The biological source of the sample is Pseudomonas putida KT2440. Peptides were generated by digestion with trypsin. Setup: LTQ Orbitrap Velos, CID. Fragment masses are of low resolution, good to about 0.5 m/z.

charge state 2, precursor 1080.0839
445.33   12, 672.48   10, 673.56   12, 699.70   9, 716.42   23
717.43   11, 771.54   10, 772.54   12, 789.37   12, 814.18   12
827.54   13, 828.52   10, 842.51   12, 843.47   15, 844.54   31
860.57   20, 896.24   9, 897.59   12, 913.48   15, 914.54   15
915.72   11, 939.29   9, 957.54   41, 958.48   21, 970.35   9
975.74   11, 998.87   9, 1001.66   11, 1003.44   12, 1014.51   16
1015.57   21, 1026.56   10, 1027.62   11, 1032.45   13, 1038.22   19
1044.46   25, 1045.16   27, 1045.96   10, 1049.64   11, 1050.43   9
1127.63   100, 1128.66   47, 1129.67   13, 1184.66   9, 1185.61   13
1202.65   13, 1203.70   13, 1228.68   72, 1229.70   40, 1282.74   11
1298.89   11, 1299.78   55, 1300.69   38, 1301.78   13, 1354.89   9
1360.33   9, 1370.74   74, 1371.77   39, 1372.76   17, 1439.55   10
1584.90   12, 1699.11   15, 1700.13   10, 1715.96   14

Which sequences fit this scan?
TFVINDVAATGILQEAANLAK 0.99

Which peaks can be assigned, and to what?
445.33 [y4], 716.42 [y7], 717.43 [y7 M+1], 789.37 [b7], 827.54 [y8-NH3], 842.51 [b8-H2O], 843.47 [b8-NH3], 844.54 [y8], 860.57 [b8], 913.48 [b9-H2O], 914.54 [b9-NH3], 915.72 [b9-NH3 M+1], 957.54 [y9], 958.48 [y9 M+1], 1014.51 [b10-H2O], 1015.57 [b10-NH3], 1032.45 [b10], 1127.63 [y11], 1128.66 [y11 M+1], 1184.66 [b12-H2O], 1185.61 [b12-NH3], 1202.65 [b12], 1203.70 [b12 M+1], 1228.68 [y12], 1229.70 [y12 M+1], 1282.74 [y13-NH3], 1299.78 [y13], 1300.69 [y13 M+1], 1370.74 [y14], 1371.77 [y14 M+1], 1584.90 [y16]

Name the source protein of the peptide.
Uncharacterized protein (PP_1135, Q88NS0), residues 79 to 99.

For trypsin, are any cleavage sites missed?
None.